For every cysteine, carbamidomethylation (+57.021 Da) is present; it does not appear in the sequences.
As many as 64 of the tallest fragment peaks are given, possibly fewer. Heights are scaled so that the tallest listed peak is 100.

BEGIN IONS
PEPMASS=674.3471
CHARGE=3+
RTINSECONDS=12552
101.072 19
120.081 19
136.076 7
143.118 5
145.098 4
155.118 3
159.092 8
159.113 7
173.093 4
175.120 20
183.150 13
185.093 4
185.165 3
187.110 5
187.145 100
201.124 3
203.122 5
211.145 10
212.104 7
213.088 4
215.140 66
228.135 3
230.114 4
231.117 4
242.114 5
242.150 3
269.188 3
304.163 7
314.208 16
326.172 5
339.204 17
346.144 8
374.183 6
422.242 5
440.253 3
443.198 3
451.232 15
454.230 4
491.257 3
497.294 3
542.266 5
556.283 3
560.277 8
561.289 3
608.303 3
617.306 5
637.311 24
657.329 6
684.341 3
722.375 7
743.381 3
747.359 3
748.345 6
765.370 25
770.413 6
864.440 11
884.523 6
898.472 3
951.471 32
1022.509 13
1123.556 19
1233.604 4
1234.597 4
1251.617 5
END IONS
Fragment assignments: 187.15 = a2, 215.14 = b2, 951.47 = y7, 765.37 = y5, 637.31 = y4, 175.12 = y1, 120.08 = immonium F, 1123.56 = y9, 101.07 = immonium Q, 339.20 = internal PLQ, 314.21 = b3, 451.23 = y3, 1022.51 = y8, 183.15 = internal PL-CO, 864.44 = y6, 211.15 = internal PL, 346.14 = internal VMD, 560.28 = b5, 159.09 = immonium W, 212.10 = internal QT-H2O, 304.16 = y2, 722.38 = y12-H2O^2+, 159.11 = internal SV-CO, 657.33 = b6, 770.41 = b7, 374.18 = y5-H2O^2+, 748.35 = y5-NH3, 187.11 = internal SV, 203.12 = internal VM-CO, 617.31 = y10-H2O^2+, 542.27 = b5-H2O, 326.17 = internal DPL, 1251.62 = y10, 213.09 = internal DP, 1234.60 = y10-NH3, 454.23 = internal DPLQ, 231.12 = internal VM, 1233.60 = y10-H2O, 173.09 = internal TA, 185.09 = internal DP-CO, 145.10 = internal TA-CO, 230.11 = internal QT, 898.47 = b8, 228.14 = internal VQ, 443.20 = internal VMDP, 747.36 = y5-H2O, 440.25 = internal PLQT, 242.15 = internal LQ
Call: TLVMDPLQTASVQWFER
Conf.: 99%
Mods: none
Molecular formula: C91H141N23O27S
Calculated monoisotopic mass: 2020.0088 Da
Precursor mass error: +5.3 ppm
Share of listed intensity explained: 90%
Taxon: Homo sapiens
Observed mass: 2020.019 Da

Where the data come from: The biological source of the sample is Homo sapiens. Sample conditions: material: colorectal tissue, microdissected cells (FFPE); clinical group: cancer. The technique used to fragment the peptides was HCD.